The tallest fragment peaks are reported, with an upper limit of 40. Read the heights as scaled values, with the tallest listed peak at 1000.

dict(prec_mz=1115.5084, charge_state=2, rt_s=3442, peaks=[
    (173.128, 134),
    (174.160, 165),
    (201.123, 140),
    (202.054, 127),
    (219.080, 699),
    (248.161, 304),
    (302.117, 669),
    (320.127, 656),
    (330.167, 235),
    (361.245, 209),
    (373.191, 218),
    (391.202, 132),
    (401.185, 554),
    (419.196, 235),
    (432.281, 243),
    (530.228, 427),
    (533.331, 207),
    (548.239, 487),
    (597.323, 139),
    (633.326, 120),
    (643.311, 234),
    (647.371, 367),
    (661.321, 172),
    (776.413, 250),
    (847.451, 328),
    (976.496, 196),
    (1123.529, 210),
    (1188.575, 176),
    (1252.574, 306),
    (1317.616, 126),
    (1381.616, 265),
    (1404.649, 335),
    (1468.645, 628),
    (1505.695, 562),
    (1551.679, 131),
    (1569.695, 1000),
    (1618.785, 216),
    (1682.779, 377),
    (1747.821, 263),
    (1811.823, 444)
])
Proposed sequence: AM(ox)TVEITSEEM(ox)EAENTALTK
Confidence in the match: confident, 99%
Calculated mass: 2229.0028 Da
Share of listed intensity explained: 96%
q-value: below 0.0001
Protein match: Filopodin, putative (EHI_080740, C4M9P2)
Organism: Entamoeba histolytica
Observed mass: 2229.002 Da
Order not shown by the fragments: A1-M2, T19-K20
Ions assigned:
173.128: TV-CO internal
201.123: TV internal
219.080: b2
248.161: y2
302.117: b3-H2O
320.127: b3
330.167: TVE internal
361.245: y3
391.202: a4
401.185: b4-H2O
419.196: b4
432.281: y4
530.228: b5-H2O
533.331: y5
548.239: b5
597.323: b6-CH4SO
633.326: a6
643.311: b6-H2O
647.371: y6
661.321: b6
776.413: y7
847.451: y8
976.496: y9
1123.529: y10
1188.575: y11-CH4SO
1252.574: y11
1317.616: y12-CH4SO
1381.616: y12
1404.649: y13-CH4SO
1468.645: y13
1505.695: y14-CH4SO
1551.679: y14-H2O
1569.695: y14
1618.785: y15-CH4SO
1682.779: y15
1747.821: y16-CH4SO
1811.823: y16

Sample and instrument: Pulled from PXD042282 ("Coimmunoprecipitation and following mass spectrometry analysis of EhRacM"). This one is from Entamoeba histolytica HM-1:IMSS. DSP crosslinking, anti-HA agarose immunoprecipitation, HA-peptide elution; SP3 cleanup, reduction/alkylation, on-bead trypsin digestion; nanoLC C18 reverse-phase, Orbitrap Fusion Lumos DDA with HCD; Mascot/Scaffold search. Experimental condition: strain: HM-1:IMSS; material: trophozoites; genotype: empty vector (pEhEx-HA mock); treatment: DSP crosslinking; medium: BIS medium; extract: anti-HA co-immunoprecipitation eluate. Proteolysis was carried out with trypsin. The measurements were made on Orbitrap Fusion Lumos.